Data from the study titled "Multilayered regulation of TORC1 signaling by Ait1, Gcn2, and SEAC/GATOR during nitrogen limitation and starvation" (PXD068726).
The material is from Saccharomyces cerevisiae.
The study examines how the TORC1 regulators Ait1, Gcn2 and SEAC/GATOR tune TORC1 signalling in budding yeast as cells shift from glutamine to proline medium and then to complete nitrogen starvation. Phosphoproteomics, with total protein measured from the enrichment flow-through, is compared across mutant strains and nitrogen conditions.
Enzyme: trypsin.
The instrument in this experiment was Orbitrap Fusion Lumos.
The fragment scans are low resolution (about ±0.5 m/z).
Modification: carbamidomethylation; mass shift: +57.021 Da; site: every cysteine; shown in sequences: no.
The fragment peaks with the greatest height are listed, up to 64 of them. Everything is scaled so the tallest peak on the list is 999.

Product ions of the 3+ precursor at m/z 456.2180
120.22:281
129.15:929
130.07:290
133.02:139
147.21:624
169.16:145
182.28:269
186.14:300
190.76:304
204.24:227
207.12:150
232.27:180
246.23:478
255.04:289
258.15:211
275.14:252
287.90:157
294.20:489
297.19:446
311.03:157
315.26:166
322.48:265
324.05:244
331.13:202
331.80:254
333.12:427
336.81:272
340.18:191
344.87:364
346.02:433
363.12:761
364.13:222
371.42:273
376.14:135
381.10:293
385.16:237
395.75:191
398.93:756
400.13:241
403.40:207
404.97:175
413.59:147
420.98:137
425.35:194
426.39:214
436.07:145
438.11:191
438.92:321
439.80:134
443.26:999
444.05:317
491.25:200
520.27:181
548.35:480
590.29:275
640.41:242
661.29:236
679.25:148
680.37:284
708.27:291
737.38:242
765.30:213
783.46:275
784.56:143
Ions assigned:
mz,ion
147.21,y_1 +K
275.14,y_2 +Q
346.02,y_3 +A
443.26,y_4 +P
590.29,y_5 +F
294.20,b_2 +RH
381.10,b_3 +S
258.15,y_2-NH3
363.12,b_3-H2O
491.25,b_4-H2O
340.18,b_6-H3PO4^2
129.15,a_1 or y_1-H2O
120.22,imm(F)
364.13,b_3-H2O iso1
Candidates, best first:
* RHSQTS(ph)FPAQK [45%]
* RHSQT(ph)SFPAQK [35%]
* RHS(ph)QTSFPAQK [15%]
The doubt is over which residue is modified.